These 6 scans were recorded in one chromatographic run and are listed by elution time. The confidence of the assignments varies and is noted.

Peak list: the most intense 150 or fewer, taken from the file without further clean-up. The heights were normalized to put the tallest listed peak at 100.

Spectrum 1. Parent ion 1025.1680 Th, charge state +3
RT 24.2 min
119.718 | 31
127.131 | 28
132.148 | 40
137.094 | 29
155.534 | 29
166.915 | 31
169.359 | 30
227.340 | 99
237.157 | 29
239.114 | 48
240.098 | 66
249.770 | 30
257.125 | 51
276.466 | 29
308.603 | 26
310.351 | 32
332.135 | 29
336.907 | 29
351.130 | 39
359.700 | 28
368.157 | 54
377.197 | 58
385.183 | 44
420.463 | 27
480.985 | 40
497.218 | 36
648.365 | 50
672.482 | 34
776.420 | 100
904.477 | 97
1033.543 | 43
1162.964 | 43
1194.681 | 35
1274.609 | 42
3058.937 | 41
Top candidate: [TMTpro]-SQQQQQQQQQQQQQQQQQQMAR
Match probability: 0.60
Other candidates: none
Explained peaks:
reporter ion 127.131
reporter ion 132.148
y3 377.197
QQQ internal 385.183
b3 648.365
b4 776.420
b5 904.477

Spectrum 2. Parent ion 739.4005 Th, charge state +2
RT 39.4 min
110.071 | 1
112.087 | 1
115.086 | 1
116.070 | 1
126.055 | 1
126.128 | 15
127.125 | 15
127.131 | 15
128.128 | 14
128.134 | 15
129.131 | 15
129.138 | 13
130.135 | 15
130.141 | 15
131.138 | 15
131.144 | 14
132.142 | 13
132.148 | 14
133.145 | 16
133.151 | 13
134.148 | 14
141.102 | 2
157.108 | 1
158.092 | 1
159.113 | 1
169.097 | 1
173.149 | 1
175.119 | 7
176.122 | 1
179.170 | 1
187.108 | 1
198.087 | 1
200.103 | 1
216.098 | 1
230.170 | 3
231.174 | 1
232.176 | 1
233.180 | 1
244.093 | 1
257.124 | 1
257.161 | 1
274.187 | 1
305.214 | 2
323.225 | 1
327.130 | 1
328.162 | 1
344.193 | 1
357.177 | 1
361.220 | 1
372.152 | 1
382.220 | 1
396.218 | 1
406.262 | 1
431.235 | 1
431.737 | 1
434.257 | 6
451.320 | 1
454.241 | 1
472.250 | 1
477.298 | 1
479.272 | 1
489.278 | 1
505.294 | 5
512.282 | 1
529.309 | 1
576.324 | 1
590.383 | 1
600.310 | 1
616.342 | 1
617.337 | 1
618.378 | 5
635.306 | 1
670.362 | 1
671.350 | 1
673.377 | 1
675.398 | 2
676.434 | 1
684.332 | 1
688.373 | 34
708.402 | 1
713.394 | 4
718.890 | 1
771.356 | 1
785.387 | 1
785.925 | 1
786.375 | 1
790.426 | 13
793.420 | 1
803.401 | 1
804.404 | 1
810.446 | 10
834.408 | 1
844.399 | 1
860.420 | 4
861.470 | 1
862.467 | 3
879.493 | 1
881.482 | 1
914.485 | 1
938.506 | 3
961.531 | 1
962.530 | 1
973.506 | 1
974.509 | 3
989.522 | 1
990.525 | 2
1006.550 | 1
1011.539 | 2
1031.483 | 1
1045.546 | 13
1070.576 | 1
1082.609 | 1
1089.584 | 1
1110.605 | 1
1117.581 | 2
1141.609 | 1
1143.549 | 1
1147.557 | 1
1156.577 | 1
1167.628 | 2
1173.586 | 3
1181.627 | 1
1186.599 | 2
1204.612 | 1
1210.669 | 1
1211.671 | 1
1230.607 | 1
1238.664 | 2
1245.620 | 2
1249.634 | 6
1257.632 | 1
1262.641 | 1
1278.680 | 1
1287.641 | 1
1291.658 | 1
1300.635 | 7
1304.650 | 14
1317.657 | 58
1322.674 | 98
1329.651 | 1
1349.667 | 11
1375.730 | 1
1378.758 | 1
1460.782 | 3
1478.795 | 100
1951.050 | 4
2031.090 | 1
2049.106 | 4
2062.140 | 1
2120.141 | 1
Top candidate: [TMTpro]-EALGDAQQSVR
Match probability: 0.99
Other candidates: none
Monoisotopic mass: 1476.7857 Da
Explained peaks:
Imm-R-NH3 112.087
reporter ion 126.128
reporter ion 127.125
reporter ion 127.131
reporter ion 128.128
reporter ion 128.134
reporter ion 129.131
reporter ion 129.138
reporter ion 130.135
reporter ion 130.141
reporter ion 131.138
reporter ion 131.144
reporter ion 132.142
reporter ion 132.148
reporter ion 133.145
reporter ion 133.151
reporter ion 134.148
y1-H2O 157.108
y1-NH3 158.092
y1 175.119
y1 M+1 176.122
GDA internal 244.093
y2-NH3 257.161
y2 274.187
intact tag 305.214
AQQ internal 328.162
y3-NH3 344.193
ALGD internal 357.177
y3 361.220
GDAQ internal 372.152
a1 406.262
b1 434.257
y4-NH3 472.250
a2 477.298
y4 489.278
b2 505.294
a3 590.383
y5-NH3 600.310
y5 617.337
b3 618.378
y6-H2O 670.362
y6-NH3 671.350
b4 675.398
y6 688.373
y7-H2O 785.387
y7-NH3 786.375
b5 790.426
y7 803.401
y8 860.420
b6 861.470
a7 961.531
a7 M+1 962.530
y9 973.506
b7 989.522
a8 1089.584
b8 1117.581
b9-H2O 1186.599
b9 1204.612

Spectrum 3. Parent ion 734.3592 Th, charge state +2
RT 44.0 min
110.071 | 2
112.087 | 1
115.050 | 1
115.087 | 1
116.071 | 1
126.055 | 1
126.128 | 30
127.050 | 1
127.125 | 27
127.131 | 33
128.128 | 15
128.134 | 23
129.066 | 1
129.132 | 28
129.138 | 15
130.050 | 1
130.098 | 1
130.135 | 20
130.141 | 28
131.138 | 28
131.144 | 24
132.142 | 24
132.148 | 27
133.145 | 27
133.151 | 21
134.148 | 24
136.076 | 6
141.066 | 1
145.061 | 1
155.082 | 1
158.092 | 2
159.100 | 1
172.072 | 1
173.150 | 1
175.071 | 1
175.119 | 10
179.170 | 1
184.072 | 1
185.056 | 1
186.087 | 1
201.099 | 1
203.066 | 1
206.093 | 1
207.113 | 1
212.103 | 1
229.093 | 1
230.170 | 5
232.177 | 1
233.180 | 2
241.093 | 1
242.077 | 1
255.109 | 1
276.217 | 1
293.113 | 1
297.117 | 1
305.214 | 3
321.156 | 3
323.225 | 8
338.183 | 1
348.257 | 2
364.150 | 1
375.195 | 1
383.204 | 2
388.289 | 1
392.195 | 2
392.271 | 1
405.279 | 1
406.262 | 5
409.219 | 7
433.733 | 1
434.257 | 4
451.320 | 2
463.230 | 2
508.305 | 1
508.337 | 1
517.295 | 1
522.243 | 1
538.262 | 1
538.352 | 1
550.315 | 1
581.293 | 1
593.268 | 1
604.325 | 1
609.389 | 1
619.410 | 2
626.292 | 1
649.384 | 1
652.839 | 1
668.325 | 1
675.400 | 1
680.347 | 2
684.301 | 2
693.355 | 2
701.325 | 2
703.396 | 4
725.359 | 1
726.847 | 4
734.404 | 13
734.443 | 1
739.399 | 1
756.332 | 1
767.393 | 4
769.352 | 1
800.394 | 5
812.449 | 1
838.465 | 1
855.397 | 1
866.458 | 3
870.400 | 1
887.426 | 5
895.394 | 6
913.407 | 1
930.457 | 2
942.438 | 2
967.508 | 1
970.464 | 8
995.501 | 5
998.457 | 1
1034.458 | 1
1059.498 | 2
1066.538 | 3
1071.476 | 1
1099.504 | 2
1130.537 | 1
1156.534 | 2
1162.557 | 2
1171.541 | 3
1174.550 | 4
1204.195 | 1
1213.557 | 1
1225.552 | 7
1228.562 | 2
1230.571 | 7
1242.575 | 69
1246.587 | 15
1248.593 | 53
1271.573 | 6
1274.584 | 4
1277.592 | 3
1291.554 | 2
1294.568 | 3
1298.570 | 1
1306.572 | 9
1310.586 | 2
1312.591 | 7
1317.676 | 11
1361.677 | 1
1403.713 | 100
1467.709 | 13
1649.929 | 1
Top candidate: [TMTpro]-EM[Oxidation]SVYEAYR
Match probability: 0.90
Other candidates: none
Monoisotopic mass: 1466.7036 Da
Explained peaks:
Imm-R-NH3 112.087
reporter ion 126.128
reporter ion 127.125
reporter ion 127.131
reporter ion 128.128
reporter ion 128.134
reporter ion 129.132
reporter ion 129.138
reporter ion 130.135
reporter ion 130.141
reporter ion 131.138
reporter ion 131.144
reporter ion 132.142
reporter ion 132.148
reporter ion 133.145
reporter ion 133.151
reporter ion 134.148
Imm-Y 136.076
y1-NH3 158.092
y1 175.119
intact tag 305.214
y2-NH3 321.156
y2 338.183
y3-NH3 392.195
a1 406.262
y3 409.219
b1 434.257
b2-CH4SO 517.295
y4 538.262
b2 581.293
b3-CH4SO 604.325
b3 668.325
y5-NH3 684.301
y5 701.325
b4-CH4SO 703.396
parent-H2O++ 725.359
a4 739.399
b4 767.393
y6 800.394
b5-CH4SO 866.458
y7-NH3 870.400
y7 887.426
b5 930.457
y8-CH4SO 970.464
b6-CH4SO 995.501
y8 1034.458
b6 1059.498
b7-CH4SO 1066.538
b7 1130.537
parent 1467.709

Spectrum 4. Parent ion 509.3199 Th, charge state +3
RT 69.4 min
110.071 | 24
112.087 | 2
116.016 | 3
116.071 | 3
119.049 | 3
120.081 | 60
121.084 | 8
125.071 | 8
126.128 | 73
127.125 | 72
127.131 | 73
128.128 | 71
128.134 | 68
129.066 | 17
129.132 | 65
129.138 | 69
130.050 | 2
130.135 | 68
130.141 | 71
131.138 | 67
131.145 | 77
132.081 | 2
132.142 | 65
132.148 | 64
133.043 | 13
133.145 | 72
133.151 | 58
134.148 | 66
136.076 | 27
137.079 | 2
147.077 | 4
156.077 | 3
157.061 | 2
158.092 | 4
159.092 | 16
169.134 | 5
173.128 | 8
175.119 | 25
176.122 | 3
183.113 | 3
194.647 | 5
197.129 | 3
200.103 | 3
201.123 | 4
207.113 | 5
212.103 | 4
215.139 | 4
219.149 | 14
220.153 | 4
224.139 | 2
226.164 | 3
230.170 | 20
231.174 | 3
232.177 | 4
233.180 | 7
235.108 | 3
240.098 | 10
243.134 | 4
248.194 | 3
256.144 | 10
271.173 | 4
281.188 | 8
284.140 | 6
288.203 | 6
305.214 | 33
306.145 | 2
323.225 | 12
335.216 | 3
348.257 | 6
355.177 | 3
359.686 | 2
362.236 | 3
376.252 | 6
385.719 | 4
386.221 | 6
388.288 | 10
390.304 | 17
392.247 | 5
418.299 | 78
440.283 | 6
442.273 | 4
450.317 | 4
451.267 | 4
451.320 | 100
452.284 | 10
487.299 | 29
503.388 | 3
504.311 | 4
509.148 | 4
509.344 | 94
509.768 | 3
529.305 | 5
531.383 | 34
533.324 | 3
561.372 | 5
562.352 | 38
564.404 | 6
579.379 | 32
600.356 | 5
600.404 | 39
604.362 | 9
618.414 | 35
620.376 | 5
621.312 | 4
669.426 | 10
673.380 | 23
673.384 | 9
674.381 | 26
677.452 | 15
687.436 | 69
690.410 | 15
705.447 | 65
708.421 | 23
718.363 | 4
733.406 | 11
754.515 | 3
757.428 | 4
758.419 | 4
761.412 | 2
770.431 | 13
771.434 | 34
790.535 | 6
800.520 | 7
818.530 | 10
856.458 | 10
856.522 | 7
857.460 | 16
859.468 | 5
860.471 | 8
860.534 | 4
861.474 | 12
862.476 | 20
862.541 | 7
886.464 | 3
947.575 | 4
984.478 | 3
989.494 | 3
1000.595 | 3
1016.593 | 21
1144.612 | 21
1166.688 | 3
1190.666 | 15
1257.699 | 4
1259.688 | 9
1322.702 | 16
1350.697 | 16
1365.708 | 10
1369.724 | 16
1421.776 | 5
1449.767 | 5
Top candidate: [TMTpro]-IISSIEQK[TMTpro]
Match probability: 0.99
Other candidates: none
Monoisotopic mass: 1524.9372 Da
Explained peaks:
reporter ion 126.128
reporter ion 127.125
reporter ion 127.131
reporter ion 128.128
reporter ion 128.134
reporter ion 129.132
reporter ion 129.138
reporter ion 130.135
reporter ion 130.141
reporter ion 131.138
reporter ion 131.145
reporter ion 132.142
reporter ion 132.148
reporter ion 133.145
reporter ion 133.151
reporter ion 134.148
y1++ 226.164
intact tag 305.214
a1 390.304
b1 418.299
y1 451.320
a2 503.388
b2 531.383
y2-H2O 561.372
y2-NH3 562.352
y2 579.379
b3-H2O 600.404
b3 618.414
a4 677.452
b4-H2O 687.436
y3-H2O 690.410
b4 705.447
y3 708.421
a5 790.535
b5-H2O 800.520
b5 818.530
b6 947.575

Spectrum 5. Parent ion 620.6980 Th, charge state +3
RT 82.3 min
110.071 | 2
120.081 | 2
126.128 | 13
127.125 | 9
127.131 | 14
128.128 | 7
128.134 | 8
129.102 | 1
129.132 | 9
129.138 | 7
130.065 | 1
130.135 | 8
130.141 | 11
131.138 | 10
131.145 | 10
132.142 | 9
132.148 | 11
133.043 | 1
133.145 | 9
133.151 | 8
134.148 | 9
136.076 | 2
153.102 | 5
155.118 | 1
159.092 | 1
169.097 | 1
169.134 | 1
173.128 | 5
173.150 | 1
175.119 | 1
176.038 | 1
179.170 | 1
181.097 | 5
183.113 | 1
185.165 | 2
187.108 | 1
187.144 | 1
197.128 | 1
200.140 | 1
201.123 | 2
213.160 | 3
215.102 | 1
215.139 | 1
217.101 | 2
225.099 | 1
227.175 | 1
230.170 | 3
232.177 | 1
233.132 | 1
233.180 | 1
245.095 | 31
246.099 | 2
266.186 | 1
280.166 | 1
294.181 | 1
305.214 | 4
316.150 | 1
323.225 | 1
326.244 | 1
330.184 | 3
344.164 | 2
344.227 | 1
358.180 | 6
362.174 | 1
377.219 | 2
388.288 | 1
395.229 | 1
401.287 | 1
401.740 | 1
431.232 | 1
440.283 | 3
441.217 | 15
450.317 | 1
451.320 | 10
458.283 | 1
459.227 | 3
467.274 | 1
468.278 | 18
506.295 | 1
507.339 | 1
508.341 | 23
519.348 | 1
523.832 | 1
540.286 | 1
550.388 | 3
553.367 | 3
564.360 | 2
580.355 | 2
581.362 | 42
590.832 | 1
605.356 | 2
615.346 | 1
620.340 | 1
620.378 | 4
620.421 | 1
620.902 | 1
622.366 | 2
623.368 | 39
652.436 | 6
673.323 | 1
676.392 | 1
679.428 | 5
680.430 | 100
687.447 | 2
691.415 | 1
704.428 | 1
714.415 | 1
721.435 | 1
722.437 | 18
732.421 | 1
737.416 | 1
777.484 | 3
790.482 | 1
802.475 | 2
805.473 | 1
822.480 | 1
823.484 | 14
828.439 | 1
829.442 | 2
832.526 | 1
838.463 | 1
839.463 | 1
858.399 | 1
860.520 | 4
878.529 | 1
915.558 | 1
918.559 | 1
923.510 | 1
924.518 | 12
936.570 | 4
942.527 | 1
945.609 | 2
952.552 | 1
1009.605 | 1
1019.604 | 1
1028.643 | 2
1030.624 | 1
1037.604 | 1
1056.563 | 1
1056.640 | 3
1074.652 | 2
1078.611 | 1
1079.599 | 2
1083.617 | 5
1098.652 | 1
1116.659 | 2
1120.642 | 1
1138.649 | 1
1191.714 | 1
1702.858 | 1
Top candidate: [TMTpro]-YIVPM[Oxidation]ITVDGK[TMTpro]
Match probability: 0.99
Other candidates: none
Monoisotopic mass: 1859.0724 Da
Explained peaks:
reporter ion 126.128
reporter ion 127.125
reporter ion 127.131
reporter ion 128.128
reporter ion 128.134
reporter ion 129.132
reporter ion 129.138
reporter ion 130.135
reporter ion 130.141
reporter ion 131.138
reporter ion 131.145
reporter ion 132.142
reporter ion 132.148
reporter ion 133.145
reporter ion 133.151
reporter ion 134.148
Imm-Y 136.076
VP-CO internal 169.134
TV-CO internal 173.128
TV-H2O internal 183.113
IV-CO internal 185.165
VD-CO internal 187.108
IT-CO internal 187.144
VP internal 197.128
TV internal 201.123
IV internal 213.160
VD internal 215.102
IT internal 215.139
PM[Oxidation]-CO internal 217.101
PM[Oxidation] internal 245.095
PM[Oxidation] internal M+1 246.099
intact tag 305.214
TVD internal 316.150
VPM[Oxidation] internal 344.164
PM[Oxidation]I internal 358.180
M[Oxidation]IT internal 362.174
a1 440.283
y1 451.320
PM[Oxidation]IT internal 459.227
b1 468.278
y2 508.341
a2 553.367
b2 581.362
y8++ 590.832
y3-H2O 605.356
y3 623.368
a3 652.436
PM[Oxidation]ITVD internal 673.323
b3 680.430
y4-H2O 704.428
y4 722.437
b4 777.484
y5-H2O 805.473
y5 823.484
b5-CH4SO 860.520
y6-H2O 918.559
b5 924.518
y6 936.570
a6 1009.605
y7-CH4SO 1019.604
b6 1037.604
b7-CH4SO 1074.652
y8-CH4SO 1116.659
b7-H2O 1120.642
b7 1138.649
Likely also present: [TMTpro]-YFVDINIQNK[TMTpro] [z=3] - b2 615.346, b3 714.415, b4 829.442, b5 942.527, b6 1056.563

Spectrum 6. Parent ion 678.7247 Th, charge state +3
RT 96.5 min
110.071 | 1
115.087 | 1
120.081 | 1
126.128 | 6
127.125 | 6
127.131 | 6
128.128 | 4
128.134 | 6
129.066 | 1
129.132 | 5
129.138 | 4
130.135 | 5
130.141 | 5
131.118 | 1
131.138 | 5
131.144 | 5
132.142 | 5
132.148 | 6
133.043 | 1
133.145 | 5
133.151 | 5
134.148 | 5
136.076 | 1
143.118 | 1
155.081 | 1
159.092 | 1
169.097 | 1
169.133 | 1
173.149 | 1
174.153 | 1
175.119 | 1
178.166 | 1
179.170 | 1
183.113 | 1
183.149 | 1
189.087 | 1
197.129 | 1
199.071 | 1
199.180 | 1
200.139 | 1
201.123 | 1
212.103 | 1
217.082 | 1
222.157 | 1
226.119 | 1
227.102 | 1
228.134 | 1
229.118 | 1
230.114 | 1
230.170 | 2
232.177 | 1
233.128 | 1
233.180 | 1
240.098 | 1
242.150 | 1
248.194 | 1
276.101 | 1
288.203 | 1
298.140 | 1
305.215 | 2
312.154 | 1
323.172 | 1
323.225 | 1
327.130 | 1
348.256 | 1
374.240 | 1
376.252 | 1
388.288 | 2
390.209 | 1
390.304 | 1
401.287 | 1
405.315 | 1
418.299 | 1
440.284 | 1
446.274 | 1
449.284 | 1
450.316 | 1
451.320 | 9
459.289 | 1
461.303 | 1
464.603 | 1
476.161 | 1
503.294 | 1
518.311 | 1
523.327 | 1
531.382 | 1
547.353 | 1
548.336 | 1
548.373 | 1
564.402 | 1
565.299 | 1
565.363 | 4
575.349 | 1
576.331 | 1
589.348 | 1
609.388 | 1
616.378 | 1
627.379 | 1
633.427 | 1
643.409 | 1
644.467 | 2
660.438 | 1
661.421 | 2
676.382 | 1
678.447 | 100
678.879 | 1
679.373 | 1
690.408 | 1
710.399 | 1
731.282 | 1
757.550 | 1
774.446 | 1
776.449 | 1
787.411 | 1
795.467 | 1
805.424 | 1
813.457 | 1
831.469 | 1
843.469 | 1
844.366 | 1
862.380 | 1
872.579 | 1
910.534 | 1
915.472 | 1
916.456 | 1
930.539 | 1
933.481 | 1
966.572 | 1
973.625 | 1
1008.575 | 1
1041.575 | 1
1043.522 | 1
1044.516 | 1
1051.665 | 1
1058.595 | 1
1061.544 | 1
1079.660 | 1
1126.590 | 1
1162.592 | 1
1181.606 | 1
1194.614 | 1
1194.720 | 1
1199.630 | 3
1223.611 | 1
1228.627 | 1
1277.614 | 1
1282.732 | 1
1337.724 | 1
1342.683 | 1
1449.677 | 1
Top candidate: [TMTpro]-LLLLDTQQESGMLLR
Match probability: 0.99
Other candidates: none
Monoisotopic mass: 2033.1516 Da
Explained peaks:
reporter ion 126.128
reporter ion 127.125
reporter ion 127.131
reporter ion 128.128
reporter ion 128.134
reporter ion 129.132
reporter ion 129.138
reporter ion 130.135
reporter ion 130.141
reporter ion 131.138
reporter ion 131.144
reporter ion 132.142
reporter ion 132.148
reporter ion 133.145
reporter ion 133.151
reporter ion 134.148
y1 175.119
y2 288.203
intact tag 305.215
a1 390.304
y3 401.287
b1 418.299
b2 531.382
y5 589.348
b3 644.467
y6 676.382
b4 757.550
y7-H2O 787.411
y7 805.424
b5 872.579
y8-H2O 915.472
y8-NH3 916.456
y8 933.481
b6 973.625
y9-H2O 1043.522
y9-NH3 1044.516
y9 1061.544
y10 1162.592
y11 1277.614

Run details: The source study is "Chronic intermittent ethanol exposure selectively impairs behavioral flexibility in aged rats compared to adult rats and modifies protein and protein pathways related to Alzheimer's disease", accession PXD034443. Sample from Rattus norvegicus. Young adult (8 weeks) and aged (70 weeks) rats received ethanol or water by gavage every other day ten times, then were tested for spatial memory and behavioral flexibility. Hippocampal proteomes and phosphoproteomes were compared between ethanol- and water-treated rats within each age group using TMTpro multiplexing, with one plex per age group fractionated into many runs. Recorded for this sample: material: hippocampus; time: young adult (8 weeks old at start); tmt mix: ethanol gavage and water gavage rats; fraction: 12. Proteolytic enzyme: trypsin. Instrument = Q Exactive HF.